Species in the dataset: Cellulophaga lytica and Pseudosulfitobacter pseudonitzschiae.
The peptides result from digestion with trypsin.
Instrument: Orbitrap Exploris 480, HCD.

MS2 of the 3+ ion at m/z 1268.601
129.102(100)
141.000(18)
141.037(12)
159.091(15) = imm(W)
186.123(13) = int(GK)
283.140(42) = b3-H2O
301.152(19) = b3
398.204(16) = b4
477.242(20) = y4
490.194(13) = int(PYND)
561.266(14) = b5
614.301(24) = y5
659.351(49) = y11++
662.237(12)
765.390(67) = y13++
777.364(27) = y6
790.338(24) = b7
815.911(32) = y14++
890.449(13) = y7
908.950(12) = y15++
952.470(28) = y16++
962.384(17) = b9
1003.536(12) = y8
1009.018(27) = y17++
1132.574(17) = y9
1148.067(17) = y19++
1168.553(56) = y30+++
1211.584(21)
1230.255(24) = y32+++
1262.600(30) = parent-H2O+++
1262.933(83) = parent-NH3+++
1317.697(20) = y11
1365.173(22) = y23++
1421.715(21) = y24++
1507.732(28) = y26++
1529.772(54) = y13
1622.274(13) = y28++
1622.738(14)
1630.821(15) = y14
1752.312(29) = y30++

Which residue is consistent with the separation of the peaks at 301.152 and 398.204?
The difference is 97.052, which corresponds to proline (P), residue mass 97.053.

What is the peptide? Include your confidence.
DGKPYNDGDLGTYIYDISWTPDGKELLYHSTNR, almost certain